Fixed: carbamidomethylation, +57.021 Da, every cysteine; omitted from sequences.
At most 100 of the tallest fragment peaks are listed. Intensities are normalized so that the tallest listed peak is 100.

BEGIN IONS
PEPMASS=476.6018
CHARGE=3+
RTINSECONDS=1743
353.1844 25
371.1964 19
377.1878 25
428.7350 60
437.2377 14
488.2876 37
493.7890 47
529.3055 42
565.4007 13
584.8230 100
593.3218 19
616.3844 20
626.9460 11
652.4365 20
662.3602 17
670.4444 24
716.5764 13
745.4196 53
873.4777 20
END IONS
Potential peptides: {"ELQALQEKLEAR": "almost certain, 99%"}
Mods: none; Elemental formula: C61H106N18O21; Theoretical neutral mass: 1426.7780 Da; Precursor error: +3.9 ppm; Matched intensity: 79%; Cleavages seen: 7 of 11; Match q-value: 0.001; Residues whose order the peaks leave open: E1-L2, L9-R12
Fragment matches: 353.18 b3-H2O+, 371.20 b3+, 428.74 y7-NH3++, 437.24 y7++, 488.29 y4+, 493.79 y8++, 529.31 y9++, 584.82 y10-NH3++, 593.32 y10++, 616.38 y5+, 745.42 y6+, 873.48 y7+

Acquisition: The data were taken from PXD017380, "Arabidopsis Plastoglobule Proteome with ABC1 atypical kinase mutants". The sample is from Arabidopsis thaliana. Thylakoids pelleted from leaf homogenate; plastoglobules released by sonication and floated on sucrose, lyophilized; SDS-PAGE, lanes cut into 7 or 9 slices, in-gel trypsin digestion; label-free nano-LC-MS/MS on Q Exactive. Conditions of this sample: strain: Col-0; time: 2.5 weeks growth; medium: soil, 16 hour photoperiod. The digesting enzyme was trypsin. These spectra were measured on Q Exactive.